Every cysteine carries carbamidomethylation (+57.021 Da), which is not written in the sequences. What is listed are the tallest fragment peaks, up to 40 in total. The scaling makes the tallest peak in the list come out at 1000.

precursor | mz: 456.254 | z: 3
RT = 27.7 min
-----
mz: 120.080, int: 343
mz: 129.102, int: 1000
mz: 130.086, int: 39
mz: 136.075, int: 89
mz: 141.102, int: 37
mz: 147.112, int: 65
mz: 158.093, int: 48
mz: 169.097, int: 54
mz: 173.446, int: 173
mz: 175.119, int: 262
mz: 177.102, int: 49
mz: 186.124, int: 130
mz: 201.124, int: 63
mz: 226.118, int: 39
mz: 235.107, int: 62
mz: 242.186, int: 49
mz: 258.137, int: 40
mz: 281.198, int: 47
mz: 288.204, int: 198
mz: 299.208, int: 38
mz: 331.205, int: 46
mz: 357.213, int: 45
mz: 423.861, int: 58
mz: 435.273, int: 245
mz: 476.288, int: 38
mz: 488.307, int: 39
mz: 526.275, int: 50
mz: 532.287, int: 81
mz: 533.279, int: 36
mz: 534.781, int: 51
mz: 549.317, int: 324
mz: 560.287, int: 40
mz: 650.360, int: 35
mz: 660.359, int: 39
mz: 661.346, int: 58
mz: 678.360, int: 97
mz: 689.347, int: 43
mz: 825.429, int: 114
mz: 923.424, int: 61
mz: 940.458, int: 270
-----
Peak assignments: {"175.119": "y1 +R", "288.204": "y2 +L", "435.273": "y3 +F", "549.317": "y4 +N", "678.360": "y5 +E", "825.429": "y6 +F", "940.458": "y7 +D", "534.781": "y8++ +K", "186.124": "b2 +GK", "299.208": "b3 +L", "158.093": "y1-NH3", "532.287": "y4-NH3", "923.424": "y7-NH3", "169.097": "b2-NH3", "281.198": "b3-H2O", "141.102": "b3-H2O++", "242.186": "int KL", "357.213": "int LKD", "120.080": "imm F"}
Putative peptide: GKLKDFENFLR (99%)
Modified residues: none
Molecular formula: C63H99N17O17
Calculated monoisotopic mass: 1365.7405 Da
Protein: Putative phage tail component domain protein (HMPREF0397_1336, D5RDQ1)
Residues: 219-229
Protein's organism: Fusobacterium nucleatum
Observed mass: 1365.740 Da
Order not shown by the fragments: G1-K2

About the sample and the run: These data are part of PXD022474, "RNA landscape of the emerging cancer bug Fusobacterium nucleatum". Sample organism: Fusobacterium nucleatum subsp. nucleatum ATCC 23726. Sample details: strain: ATCC 23726. Digestion enzyme: trypsin. Instrument used: Orbitrap Fusion. Fragmentation used: HCD.